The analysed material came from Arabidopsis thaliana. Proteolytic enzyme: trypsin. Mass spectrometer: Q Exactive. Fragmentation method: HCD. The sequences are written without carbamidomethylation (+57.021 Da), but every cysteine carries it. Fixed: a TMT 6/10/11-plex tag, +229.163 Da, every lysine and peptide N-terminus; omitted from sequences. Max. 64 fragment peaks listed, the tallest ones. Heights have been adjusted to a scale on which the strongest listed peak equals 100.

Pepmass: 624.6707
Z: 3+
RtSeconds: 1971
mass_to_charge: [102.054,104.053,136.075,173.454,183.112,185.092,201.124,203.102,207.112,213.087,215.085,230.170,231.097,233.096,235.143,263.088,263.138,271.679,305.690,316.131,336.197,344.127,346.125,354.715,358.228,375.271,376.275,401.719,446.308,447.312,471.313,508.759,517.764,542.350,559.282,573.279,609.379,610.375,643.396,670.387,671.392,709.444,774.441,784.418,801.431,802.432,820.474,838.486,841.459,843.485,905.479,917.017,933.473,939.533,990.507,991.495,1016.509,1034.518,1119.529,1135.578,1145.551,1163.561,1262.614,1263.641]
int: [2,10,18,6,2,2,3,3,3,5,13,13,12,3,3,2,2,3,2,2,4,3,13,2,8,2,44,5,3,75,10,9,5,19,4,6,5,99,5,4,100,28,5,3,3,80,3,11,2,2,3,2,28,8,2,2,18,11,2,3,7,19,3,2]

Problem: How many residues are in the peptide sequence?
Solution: 12 residues in total.

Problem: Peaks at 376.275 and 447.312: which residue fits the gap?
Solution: They sit 71.037 apart, and that matches alanine (A) (residue mass 71.037).

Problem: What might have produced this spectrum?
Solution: QLAEMMTEVYAK (near certain, 99%)

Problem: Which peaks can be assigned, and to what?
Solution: 671.392 [b4], 610.375 [y3], 802.432 [b5], 447.312 [y2], 376.275 [y1], 933.473 [b6], 709.444 [y4], 1163.561 [b8], 542.350 [b3], 1016.509 [b7-H2O], 136.075 [Y immonium], 215.085 [MT-H2O internal], 230.170 [whole tag], 231.097 [TE internal], 838.486 [y5], 1034.518 [b7], 104.053 [M immonium], 471.313 [b2], 939.533 [y6], 358.228 [b1], 1145.551 [b8-H2O], 774.441 [a5], 643.396 [a4], 213.087 [TE-H2O internal], 235.143 [VY-CO internal], 203.102 [TE-CO internal], 905.479 [a6], 233.096 [MT internal], 784.418 [b5-H2O], 820.474 [y5-H2O], 102.054 [E immonium], 305.690 [y3²⁺], 263.138 [VY internal], 263.088 [MM internal]